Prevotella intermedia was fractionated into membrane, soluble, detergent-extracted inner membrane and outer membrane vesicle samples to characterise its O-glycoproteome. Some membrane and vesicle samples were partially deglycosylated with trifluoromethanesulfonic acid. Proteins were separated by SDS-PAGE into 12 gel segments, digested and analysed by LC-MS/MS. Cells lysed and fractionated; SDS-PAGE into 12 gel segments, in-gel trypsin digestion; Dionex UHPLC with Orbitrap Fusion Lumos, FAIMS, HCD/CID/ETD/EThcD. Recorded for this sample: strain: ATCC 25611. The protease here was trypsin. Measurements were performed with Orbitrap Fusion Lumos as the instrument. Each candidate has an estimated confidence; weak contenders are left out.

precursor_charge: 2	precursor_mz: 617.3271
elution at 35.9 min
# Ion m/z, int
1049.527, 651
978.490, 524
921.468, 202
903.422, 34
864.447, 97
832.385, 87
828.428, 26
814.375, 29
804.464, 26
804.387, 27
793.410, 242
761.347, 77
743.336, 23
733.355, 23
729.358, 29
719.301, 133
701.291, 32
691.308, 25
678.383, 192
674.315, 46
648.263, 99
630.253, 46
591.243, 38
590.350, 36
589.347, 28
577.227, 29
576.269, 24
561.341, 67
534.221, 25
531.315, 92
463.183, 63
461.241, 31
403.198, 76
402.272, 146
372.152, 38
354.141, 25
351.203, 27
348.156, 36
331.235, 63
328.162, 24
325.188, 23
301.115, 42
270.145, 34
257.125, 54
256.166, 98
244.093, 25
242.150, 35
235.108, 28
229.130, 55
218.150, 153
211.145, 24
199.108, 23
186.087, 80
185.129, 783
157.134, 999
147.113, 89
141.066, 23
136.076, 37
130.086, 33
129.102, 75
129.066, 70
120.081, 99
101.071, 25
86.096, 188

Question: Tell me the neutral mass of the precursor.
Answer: Computed: 1232.640 Da. Method: (m/z − 1.00728) × 2.

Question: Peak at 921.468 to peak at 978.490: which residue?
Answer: The difference is 57.022, which corresponds to glycine (G), residue mass 57.021.

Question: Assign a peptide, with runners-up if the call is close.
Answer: ALAGGADFEAIAK (prob. 99%)

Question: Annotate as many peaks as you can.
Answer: 86.10: imm. L/I, 101.07: internal AG-CO, 120.08: imm. F, 129.07: internal AG, 129.10: y(1)-H2O, 130.09: y(1)-NH3, 147.11: y(1), 157.13: a(2), 185.13: b(2), 186.09: internal AGG, 218.15: y(2), 242.15: internal LAG, 244.09: internal GAD, 256.17: b(3), 257.13: internal AGGA, 301.12: internal GGAD, 331.24: y(3), 348.16: internal FEA, 402.27: y(4), 461.24: y(9)^2, 463.18: internal ADFE, 531.32: y(5), 678.38: y(6), 793.41: y(7), 804.39: a(9), 814.38: b(9)-H2O, 832.39: b(9), 864.45: y(8), 903.42: b(10), 921.47: y(9), 978.49: y(10), 1049.53: y(11)

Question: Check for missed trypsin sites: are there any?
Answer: None were missed.

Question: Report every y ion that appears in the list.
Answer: y1, y2, y3, y4, y5, y6, y7, y8, y9, y10 and y11.

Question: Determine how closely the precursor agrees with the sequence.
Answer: The calculated m/z comes out at 617.3273, for an error of -0.4 ppm.